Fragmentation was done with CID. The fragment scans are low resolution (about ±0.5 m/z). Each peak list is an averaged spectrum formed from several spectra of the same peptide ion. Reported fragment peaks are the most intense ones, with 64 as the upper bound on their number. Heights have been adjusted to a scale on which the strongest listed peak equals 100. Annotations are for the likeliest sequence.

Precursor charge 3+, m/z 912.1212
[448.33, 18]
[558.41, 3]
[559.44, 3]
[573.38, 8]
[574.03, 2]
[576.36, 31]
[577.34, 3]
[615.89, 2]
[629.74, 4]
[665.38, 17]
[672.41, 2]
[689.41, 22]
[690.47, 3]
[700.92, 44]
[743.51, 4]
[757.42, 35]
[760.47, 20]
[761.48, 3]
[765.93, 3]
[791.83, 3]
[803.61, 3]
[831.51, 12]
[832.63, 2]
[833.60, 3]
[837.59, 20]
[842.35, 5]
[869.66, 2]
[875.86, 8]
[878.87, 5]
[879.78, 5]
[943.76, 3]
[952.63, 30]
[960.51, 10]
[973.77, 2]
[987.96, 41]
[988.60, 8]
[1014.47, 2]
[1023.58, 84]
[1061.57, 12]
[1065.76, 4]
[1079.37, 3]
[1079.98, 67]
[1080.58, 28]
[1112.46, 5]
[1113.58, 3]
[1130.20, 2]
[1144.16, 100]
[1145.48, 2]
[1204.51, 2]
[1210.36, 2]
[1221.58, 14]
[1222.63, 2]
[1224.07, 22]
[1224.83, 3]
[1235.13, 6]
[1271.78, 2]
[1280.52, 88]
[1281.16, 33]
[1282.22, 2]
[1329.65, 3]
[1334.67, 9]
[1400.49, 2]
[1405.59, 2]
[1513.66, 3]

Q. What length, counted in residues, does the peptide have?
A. 23 residues long.

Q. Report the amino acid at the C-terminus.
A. R, arginine.

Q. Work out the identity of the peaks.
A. 448.33 y3 +C[Carbamidomethyl]IR, 576.36 y4 +Q, 689.41 y5 +L, 760.47 y6 +A, 831.51 y7 +A, 960.51 y8 +E, 1061.57 y9 +T, 1221.58 y10 +C[Carbamidomethyl], 1334.67 y11 +L, 1405.59 y12 +A, 1145.48 b9, 573.38 b9++, 1329.65 b11 +LA, 665.38 b11++, 700.92 b12++ +A, 757.42 b13++ +L, 837.59 b14++ +C[Carbamidomethyl], 952.63 b16++ +TE, 987.96 b17++ +A, 1023.58 b18++ +A, 1079.98 b19++ +L, 1144.16 b20++ +Q, 1224.07 b21++ +C[Carbamidomethyl], 1280.52 b22++ +I, 672.41 y5-NH3, 743.51 y6-NH3, 1014.47 b18-H2O++, 1271.78 b22-H2O++, 577.34 y4 iso1, 690.47 y5 iso1, 761.48 y6 iso1, 832.63 y7 iso1, 1222.63 y10 iso1

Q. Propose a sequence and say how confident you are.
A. [TMT6plex]-DTHGYVGADLAALC[Carbamidomethyl]TEAALQC[Carbamidomethyl]IR
Estimated confidence: 99%

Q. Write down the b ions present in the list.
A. b9, b11, b12, b13, b14, b16, b17, b18, b19, b20, b21 and b22.

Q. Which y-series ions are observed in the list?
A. y3, y4, y5, y6, y7, y8, y9, y10, y11 and y12.

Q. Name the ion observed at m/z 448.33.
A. m/z 448.33 corresponds to y3, i.e. the last 3 residues (CIR), charge 1+.